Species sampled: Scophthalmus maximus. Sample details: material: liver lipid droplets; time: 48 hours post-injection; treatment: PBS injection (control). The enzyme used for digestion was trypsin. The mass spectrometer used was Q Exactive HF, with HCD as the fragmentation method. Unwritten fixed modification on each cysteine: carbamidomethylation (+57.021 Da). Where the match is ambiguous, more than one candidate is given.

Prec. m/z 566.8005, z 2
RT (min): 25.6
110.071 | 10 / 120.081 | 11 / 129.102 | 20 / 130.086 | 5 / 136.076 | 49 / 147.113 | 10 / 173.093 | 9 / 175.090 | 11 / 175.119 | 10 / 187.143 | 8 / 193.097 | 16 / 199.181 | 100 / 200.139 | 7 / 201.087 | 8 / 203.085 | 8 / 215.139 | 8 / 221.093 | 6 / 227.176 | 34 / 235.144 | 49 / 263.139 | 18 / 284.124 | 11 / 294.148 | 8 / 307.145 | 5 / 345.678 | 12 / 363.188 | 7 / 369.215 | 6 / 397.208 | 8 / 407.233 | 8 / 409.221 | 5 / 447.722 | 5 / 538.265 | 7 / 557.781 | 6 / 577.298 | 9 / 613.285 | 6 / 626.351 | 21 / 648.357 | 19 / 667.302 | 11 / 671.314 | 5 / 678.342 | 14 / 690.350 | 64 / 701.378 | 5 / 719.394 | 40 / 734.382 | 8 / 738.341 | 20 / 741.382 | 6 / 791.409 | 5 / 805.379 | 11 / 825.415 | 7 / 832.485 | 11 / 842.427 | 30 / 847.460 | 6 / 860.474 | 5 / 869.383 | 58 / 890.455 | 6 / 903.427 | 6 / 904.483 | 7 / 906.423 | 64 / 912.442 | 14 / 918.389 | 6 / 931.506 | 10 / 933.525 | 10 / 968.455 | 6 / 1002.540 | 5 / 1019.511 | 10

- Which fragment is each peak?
  147.113 (y1), 294.148 (y2), 407.233 (y3), 690.350 (y6), 345.678 (y6^2), 805.379 (y7), 906.423 (y8), 1019.511 (y9), 227.176 (b2), 129.102 (y1-H2O), 130.086 (y1-NH3), 626.351 (y6-CH4SO), 741.382 (y7-CH4SO), 842.427 (y8-CH4SO), 199.181 (a2), 284.124 (int DPA), 397.208 (int PADL)

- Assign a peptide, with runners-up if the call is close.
    IITDPADLM(ox)K (99%)
Another precursor seems to contribute: YVMAEEFSR/2 at m/z 566.26, with 175.119 (y1), 263.139 (b2), 409.221 (y3), 538.265 (y4), 667.302 (y5), 738.341 (y6), 869.383 (y7), 968.455 (y8)